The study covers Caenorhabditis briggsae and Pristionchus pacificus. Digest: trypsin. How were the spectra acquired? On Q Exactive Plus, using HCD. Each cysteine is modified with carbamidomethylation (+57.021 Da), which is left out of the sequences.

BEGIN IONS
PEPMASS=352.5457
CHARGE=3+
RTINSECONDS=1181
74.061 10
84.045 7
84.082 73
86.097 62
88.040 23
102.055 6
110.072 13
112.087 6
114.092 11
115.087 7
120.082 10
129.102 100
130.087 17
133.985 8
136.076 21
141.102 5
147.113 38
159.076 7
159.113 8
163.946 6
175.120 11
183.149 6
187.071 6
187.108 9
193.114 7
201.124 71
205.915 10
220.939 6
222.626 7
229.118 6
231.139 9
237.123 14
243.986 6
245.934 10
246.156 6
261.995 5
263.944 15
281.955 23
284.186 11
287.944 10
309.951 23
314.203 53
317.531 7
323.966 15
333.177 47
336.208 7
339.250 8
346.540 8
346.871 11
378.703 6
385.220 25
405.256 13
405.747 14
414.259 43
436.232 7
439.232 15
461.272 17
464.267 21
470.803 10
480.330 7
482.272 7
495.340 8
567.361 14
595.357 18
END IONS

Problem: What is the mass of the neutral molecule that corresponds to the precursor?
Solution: The value is 1054.615 Da, the product of (m/z − 1.00728) and 3.

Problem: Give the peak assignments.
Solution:
147.113 → y_1 +K
74.061 → y_1^2
333.177 → y_3 +GE
461.272 → y_4 +K
231.139 → y_4^2
336.208 → y_6^2 +PI
414.259 → y_7^2 +R
470.803 → y_8^2 +I
314.203 → y_8^3
229.118 → b_2 +DI
385.220 → b_3 +R
193.114 → b_3^2
482.272 → b_4 +P
595.357 → b_5 +I
129.102 → y_1-H2O
130.087 → y_1-NH3
222.626 → y_4-NH3^2
405.256 → y_7-H2O^2
405.747 → y_7-NH3^2
464.267 → b_4-H2O
88.040 → a_1
201.124 → a_2
567.361 → a_5
346.540 → precursor-H2O^3
346.871 → precursor-NH3^3
159.076 → internal-GE-CO
187.071 → internal-GE
480.330 → internal-IRPI
495.340 → internal-RPIK
84.045 → immonium E-H2O
84.082 → immonium K-NH3
86.097 → immonium L/I
102.055 → immonium E
112.087 → immonium R-NH3

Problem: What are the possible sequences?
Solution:
  DIRPIKGEK	99%